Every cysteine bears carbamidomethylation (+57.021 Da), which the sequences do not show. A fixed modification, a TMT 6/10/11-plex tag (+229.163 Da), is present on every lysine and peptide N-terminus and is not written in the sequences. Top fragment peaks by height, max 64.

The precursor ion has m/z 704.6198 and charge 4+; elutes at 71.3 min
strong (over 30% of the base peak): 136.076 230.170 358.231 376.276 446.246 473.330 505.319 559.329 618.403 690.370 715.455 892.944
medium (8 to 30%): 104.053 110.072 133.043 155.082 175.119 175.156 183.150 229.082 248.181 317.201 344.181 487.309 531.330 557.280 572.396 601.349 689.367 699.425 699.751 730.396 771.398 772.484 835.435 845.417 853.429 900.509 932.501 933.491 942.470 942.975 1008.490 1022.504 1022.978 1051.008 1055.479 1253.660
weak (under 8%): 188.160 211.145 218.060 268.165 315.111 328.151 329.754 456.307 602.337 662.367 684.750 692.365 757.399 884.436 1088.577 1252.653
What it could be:
- SEIMYSDEKQDVCGPLEK (99%)
Modifications: only the fixed ones
Molecular formula: C113[13C]12H202N25[15N]3O40S2
Error: +4.0 ppm
Share of listed intensity explained: 76%
Backbone bonds with an ion: 15 of 17
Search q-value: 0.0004
Precursor neutral mass: 2814.450 Da
Stretches of unproven order: S6-D7, E8-K9
Assigned peaks: imm(M) (104.053) | imm(C(cam)) (133.043) | imm(Y) (136.076) | internal GP (155.082) | internal PL-CO (183.150) | internal PL (211.145) | internal CG (218.060) | cleaved tag (230.170) | internal GPL (268.165) | internal CGP (315.111) | b1 (317.201) | y4(2+) (358.231) | y1 (376.276) | b2 (446.246) | y2-H2O (487.309) | y2 (505.319) | a3 (531.330) | b3 (559.329) | internal KQD (601.349) | internal DEK (602.337) | y3 (618.403) | internal SDEK (689.367) | b4 (690.370) | y4 (715.455) | internal DEKQ (730.396) | b9(2+) (771.398) | y5 (772.484) | b10(2+) (835.435) | b5 (853.429) | b11-NH3(2+) (884.436) | b11(2+) (892.944) | y6 (932.501) | b12(2+) (942.470) | b12(2+) iso1 (942.975) | b13(2+) (1022.504) | b14(2+) (1051.008) | b7 (1055.479)

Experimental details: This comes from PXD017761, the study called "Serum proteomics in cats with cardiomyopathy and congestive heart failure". Sample origin: Felis catus. Recorded for this sample: material: serum. Proteolytic enzyme: trypsin. The experiment used Q Exactive as its mass spectrometer.